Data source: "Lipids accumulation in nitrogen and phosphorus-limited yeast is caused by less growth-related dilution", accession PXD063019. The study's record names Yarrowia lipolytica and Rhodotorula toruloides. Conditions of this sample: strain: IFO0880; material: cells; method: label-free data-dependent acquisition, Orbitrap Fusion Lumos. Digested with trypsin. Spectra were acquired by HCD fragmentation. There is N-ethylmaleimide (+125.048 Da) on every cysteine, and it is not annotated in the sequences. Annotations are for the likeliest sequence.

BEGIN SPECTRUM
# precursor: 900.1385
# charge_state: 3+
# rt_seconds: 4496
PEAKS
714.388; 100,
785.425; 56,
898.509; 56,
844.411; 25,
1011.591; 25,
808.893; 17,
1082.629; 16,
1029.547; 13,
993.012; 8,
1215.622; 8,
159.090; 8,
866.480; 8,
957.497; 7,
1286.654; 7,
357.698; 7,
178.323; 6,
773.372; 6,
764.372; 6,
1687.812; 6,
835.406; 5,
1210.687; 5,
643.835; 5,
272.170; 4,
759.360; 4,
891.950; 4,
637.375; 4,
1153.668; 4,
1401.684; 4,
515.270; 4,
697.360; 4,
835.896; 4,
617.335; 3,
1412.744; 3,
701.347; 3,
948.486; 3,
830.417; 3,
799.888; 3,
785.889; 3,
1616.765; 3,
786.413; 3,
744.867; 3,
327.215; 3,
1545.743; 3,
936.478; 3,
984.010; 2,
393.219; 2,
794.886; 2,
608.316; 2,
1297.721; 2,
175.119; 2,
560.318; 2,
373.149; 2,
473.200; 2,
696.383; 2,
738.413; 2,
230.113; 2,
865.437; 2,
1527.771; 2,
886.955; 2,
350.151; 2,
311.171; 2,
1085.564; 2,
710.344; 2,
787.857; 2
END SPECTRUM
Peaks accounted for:
  175.119 y1 +R
  560.318 y5
  617.335 y6 +G
  714.388 y7 +P
  357.698 y7^2
  785.425 y8 +A
  393.219 y8^2
  898.509 y9 +L
  1011.591 y10 +I
  1082.629 y11 +A
  1153.668 y12 +A
  1210.687 y13 +G
  1297.721 y14 +S
  1412.744 y15 +D
  327.215 b3 +GLR
  637.375 b6 +PNV
  866.480 b8 +TQ
  1029.547 b9 +Y
  1215.622 b10 +W
  608.316 b10^2
  1286.654 b11 +A
  643.835 b11^2
  1401.684 b12 +D
  701.347 b12^2
  744.867 b13^2 +S
  1545.743 b14 +G
  773.372 b14^2
  1616.765 b15 +A
  808.893 b15^2
  1687.812 b16 +A
  844.411 b16^2
  957.497 b18^2 +IL
  993.012 b19^2 +A
  696.383 y7-H2O
  697.360 y7-NH3
  764.372 b14-H2O^2
  799.888 b15-H2O^2
  835.406 b16-H2O^2
  835.896 b16-NH3^2
  891.950 b17-H2O^2
  948.486 b18-H2O^2
  984.010 b19-H2O^2
  230.113 int(TQ)
  311.171 int(PNV)
  350.151 int(YW)
  373.149 int(WAD)
  159.090 imm W
Candidate peptides: {"GLRPNVTQYWADSGAAILAPGGSIQR": "99%"}
Modified residues: none
Chemical formula: C119H188N36O36
Mass error: -1.9 ppm
Share of listed intensity explained: 90%
Bond coverage: 17 of 25
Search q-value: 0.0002
Residues the ladder does not order: G1-R3, P4-V6, T7-Q8, G22-Q25